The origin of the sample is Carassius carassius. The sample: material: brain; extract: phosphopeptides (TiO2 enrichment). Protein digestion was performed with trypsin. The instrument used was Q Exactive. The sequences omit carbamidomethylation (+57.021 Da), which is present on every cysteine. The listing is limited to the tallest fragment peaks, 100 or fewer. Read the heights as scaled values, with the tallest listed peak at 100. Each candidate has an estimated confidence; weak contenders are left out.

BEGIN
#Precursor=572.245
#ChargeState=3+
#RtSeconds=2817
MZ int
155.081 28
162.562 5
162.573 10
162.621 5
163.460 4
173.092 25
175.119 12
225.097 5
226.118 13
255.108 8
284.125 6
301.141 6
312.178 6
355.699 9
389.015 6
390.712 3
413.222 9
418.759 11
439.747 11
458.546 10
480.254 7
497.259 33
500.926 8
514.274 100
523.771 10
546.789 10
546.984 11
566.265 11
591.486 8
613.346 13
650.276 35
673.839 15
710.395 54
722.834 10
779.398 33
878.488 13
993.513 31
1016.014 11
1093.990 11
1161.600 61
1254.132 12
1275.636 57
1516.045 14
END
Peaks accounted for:
175.119: y1
312.178: y2
413.222: y3
514.274: y4
613.346: y5
710.395: y6
355.699: y6(2+)
173.092: b2
878.488: y8-H3PO4
439.747: y8-H3PO4(2+)
993.513: y9-H3PO4
497.259: y9-H3PO4(2+)
546.789: y10-H3PO4(2+)
722.834: y13-H3PO4(2+)
155.081: b2-H2O
226.118: b3-H2O
Best match: ATANS[+79.9663]VDVS[+79.9663]PVTTHR
Match confidence: secure, 98%
Other possibilities: n/a
Modified residues: phosphorylation on S5 and phosphorylation on S9
Cleavages seen: 7 of 14
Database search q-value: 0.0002
From protein: Drebrin (dbn1, A0A6P6IUM6)
Precursor neutral mass: 1713.713 Da
Order taken from the database: A1-T2, A3-S9